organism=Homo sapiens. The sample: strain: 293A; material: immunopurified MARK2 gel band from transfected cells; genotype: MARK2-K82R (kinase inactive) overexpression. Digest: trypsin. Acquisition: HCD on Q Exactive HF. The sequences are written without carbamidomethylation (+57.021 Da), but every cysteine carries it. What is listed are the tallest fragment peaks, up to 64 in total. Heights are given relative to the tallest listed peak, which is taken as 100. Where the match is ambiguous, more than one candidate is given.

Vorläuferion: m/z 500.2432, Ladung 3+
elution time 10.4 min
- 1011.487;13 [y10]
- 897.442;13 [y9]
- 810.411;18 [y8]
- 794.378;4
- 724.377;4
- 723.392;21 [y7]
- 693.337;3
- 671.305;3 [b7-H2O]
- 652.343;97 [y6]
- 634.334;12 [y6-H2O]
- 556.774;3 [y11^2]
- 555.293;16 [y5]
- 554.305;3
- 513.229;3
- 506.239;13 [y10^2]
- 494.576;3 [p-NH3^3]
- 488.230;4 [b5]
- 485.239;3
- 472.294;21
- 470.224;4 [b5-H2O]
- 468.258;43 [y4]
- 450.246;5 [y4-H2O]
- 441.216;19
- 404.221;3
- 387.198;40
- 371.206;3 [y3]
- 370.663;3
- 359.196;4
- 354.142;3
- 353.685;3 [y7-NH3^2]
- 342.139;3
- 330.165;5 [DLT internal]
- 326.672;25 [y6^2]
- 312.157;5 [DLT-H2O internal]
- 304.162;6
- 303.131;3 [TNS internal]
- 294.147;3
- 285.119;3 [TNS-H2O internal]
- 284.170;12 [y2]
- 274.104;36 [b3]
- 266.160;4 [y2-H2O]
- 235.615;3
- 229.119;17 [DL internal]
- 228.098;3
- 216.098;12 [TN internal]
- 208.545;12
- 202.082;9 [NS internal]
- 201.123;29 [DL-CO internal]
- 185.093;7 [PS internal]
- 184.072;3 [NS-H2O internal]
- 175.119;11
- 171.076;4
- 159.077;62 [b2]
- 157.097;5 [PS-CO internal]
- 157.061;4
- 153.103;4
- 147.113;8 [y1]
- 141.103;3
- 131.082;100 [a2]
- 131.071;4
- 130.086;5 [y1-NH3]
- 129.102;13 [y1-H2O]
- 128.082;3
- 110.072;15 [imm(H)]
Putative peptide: SADLTNSSAPSPSHK
Conf.: 99%
Next best: none
Molecular formula: C61H99N19O25 | Calculated mass: 1497.7059 Da | Error: +1.2 ppm | Cleavages seen: 13 of 14 | From protein: Serine/threonine-protein kinase MARK2 (MARK2, Q7KZI7) | Residues: 380-394 | Taxon: Homo sapiens | Precursor neutral mass: 1497.708 Da | Specificity: one end was not made by the enzyme